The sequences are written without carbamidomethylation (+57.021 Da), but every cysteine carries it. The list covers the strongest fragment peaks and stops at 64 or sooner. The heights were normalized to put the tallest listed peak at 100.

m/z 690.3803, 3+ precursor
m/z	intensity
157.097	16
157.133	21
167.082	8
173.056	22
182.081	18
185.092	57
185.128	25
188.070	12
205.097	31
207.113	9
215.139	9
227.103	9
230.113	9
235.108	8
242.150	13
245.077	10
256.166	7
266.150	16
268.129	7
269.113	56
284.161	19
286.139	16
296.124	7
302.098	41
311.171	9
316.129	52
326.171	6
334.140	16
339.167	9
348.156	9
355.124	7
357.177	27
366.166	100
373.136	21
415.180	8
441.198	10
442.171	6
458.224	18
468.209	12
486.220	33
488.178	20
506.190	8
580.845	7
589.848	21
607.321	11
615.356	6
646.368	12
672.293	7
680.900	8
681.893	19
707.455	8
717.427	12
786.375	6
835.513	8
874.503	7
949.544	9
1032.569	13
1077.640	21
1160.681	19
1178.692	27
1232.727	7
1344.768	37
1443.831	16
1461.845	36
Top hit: TKKIHVQEITPSVIEPSY (firm, 99%)
PTMs: none
Molecular formula: C94H153N23O29
Theoretical neutral mass: 2068.1205 Da
Mass error: -0.7 ppm
Matched intensity: 44%
Bond coverage: 9 of 17
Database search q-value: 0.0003
Species: Caenorhabditis elegans
Neutral mass: 2068.119 Da
Order taken from the database: T1-V6, E8-I9, P11-S12, I14-E15
Fragment annotation:
y3: 366.166
y2: 269.113
b12-H2O: 1344.768
b13: 1461.845
b10: 1178.692
int(VQE): 357.177
b10²⁺: 589.848
b9: 1077.640
b12²⁺: 681.893
b10-H2O: 1160.681
int(PSV): 284.161
y1: 182.081
int(TPS): 286.139
b13-H2O: 1443.831
int(PSV-H2O): 266.150
y3-H2O: 348.156
int(VQE-H2O): 339.167
b6: 707.455
b7: 835.513
int(TPS-H2O): 268.129
b10-H2O²⁺: 580.845

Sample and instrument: Organism of origin: Caenorhabditis elegans. Sample details: strain: syp-4::ha(ie29); gfp::cosa-1(meIs8); genotype: HA-tagged SYP-4, GFP-tagged COSA-1; material: meiotic nuclei from germline; time: young adult (48 hours after L1); medium: peptone-enriched nematode growth medium with E. coli OP50; treatment: bait: anti-HA antibody (SYP-4::HA); extract: anti-HA immunoprecipitation, in-gel digestion. Digestion protease: chymotrypsin.